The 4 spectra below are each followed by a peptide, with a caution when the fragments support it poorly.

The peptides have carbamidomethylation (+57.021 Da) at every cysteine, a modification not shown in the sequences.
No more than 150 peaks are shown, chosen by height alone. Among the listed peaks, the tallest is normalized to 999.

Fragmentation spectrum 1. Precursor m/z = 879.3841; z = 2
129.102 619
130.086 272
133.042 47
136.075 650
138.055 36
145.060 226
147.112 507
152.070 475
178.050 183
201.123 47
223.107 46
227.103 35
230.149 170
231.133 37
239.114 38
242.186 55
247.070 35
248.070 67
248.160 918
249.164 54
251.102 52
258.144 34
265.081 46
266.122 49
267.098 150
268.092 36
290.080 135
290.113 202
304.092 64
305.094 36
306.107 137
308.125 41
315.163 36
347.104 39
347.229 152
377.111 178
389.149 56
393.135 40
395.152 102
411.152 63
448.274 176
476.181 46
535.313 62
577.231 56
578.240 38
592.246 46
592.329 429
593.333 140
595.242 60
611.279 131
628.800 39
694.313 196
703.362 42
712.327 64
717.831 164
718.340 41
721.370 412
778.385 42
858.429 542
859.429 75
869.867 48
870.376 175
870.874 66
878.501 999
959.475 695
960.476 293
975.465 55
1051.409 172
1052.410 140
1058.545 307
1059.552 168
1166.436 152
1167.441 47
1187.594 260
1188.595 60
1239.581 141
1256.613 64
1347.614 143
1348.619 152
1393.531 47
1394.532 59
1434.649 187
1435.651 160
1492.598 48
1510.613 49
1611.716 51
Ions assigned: nothing assigned
First choice: no peptide assigned
Measured neutral mass: 1756.754 Da

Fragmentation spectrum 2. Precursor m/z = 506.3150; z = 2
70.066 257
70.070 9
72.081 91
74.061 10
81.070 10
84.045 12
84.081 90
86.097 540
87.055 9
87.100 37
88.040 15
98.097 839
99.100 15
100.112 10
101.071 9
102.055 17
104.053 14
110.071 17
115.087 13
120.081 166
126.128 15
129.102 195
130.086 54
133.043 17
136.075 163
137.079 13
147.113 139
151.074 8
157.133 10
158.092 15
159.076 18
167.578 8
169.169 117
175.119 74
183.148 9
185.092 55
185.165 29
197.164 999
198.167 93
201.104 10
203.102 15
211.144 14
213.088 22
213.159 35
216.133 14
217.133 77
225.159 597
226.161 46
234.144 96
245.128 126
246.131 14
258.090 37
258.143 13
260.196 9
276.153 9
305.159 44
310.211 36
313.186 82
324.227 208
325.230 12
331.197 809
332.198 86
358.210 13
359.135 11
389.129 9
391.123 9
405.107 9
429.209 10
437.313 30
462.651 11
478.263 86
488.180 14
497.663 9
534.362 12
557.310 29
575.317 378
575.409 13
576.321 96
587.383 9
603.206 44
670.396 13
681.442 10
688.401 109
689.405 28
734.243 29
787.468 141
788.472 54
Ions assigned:
- 70.066: imm P
- 72.081: imm V
- 84.081: imm K-NH3
- 86.097: imm L/I
- 87.100: imm L/I isotope
- 98.097: a1+
- 99.100: a1+ isotope
- 120.081: imm F
- 129.102: y1-H2O+
- 130.086: y1-NH3+
- 147.113: y1+
- 183.148: int LP-CO
- 185.092: int PS
- 185.165: int VL-CO
- 197.164: a2+
- 198.167: a2+ isotope
- 211.144: int LP
- 213.159: int VL
- 216.133: y2-H2O+
- 217.133: int PF-CO
- 225.159: b2+
- 226.161: b2+ isotope
- 234.144: y2+
- 245.128: int PF
- 246.131: int PF isotope
- 310.211: int VLP
- 313.186: y3-H2O+
- 324.227: b3+
- 325.230: b3+ isotope
- 331.197: y3+
- 332.198: y3+ isotope
- 358.210: int LPF
- 429.209: int PFPS
- 437.313: b4+
- 478.263: y4+
- 534.362: b5+
- 557.310: y5-H2O+
- 575.317: y5+
- 576.321: y5+ isotope
- 670.396: y6-H2O+
- 688.401: y6+
- 689.405: y6+ isotope
- 787.468: y7+
- 788.472: y7+ isotope
First choice: [Delta:H(2)C(2)]-VVVLPFPSK - fairly confident
PTMs: an acetaldehyde adduct on the N-terminus | Calculated monoisotopic mass: 1010.6165 Da | Precursor mass error: -1.0 ppm | Explained intensity: 88% | Measured neutral mass: 1010.615 Da

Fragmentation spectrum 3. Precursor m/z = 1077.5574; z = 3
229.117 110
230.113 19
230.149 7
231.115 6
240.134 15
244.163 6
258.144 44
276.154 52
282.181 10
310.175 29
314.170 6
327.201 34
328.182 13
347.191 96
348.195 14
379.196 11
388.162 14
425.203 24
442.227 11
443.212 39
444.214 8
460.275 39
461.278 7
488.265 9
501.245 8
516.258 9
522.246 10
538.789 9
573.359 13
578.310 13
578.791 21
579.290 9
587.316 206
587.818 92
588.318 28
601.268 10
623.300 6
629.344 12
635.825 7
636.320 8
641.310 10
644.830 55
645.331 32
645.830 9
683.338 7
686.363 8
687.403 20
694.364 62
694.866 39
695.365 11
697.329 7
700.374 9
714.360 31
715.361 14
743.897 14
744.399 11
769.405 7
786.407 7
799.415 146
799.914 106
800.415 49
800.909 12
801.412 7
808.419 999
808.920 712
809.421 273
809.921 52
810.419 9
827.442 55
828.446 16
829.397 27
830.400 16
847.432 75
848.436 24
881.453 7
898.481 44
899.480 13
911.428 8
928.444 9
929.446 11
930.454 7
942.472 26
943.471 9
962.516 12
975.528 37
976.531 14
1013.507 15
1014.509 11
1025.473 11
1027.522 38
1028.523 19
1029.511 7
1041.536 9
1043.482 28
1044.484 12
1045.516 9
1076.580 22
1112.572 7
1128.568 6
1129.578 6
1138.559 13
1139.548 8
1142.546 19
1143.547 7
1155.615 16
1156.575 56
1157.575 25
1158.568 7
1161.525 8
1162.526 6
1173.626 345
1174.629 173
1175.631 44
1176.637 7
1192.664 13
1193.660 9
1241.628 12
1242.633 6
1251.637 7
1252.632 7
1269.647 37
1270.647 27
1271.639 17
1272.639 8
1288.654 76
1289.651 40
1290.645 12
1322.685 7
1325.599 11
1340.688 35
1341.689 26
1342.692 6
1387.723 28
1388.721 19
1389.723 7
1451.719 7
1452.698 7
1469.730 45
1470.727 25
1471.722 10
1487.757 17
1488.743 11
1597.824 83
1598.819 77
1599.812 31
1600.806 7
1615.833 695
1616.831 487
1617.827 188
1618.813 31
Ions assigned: nothing assigned
First choice: none found
Measured neutral mass: 3229.650 Da

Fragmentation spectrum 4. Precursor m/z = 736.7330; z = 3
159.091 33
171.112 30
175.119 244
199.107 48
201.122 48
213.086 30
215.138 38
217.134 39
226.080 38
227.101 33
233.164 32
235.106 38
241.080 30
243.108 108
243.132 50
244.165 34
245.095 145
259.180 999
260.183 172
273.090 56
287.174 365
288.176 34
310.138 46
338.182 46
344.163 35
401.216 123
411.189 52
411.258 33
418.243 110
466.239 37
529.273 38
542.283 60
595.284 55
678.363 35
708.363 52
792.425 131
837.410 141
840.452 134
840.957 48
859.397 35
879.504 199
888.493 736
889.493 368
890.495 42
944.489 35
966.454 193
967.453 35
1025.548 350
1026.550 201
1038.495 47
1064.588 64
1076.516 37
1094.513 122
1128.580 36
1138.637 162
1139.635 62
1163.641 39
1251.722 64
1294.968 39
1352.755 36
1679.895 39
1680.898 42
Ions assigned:
- 175.119: y1+
- 199.107: int PE-CO
- 215.138: int TL
- 227.101: int PE
- 243.108: int NQ
- 259.180: a2+
- 260.183: a2+ isotope
- 287.174: b2+
- 288.176: b2+ isotope
- 401.216: b3+
- 529.273: b4+
- 542.283: int PETTL
- 678.363: y5+
- 840.452: y14++
- 840.957: y14++ isotope
- 888.493: y7+
- 889.493: y7+ isotope
- 890.495: y7+ 2nd isotope
- 1025.548: y8+
- 1026.550: y8+ isotope
- 1138.637: y9+
- 1139.635: y9+ isotope
- 1251.722: y10+
- 1352.755: y11+
- 1679.895: y14+
- 1680.898: y14+ isotope
First choice: [Delta:H(2)C(2)]-FLNQPETTLLHPIIQFDR - fairly confident
PTMs: an acetaldehyde adduct on the N-terminus | Calculated monoisotopic mass: 2207.1739 Da | Precursor mass error: +1.5 ppm | Explained intensity: 67% | Measured neutral mass: 2207.177 Da

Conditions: The peptides come from proteins digested with trypsin.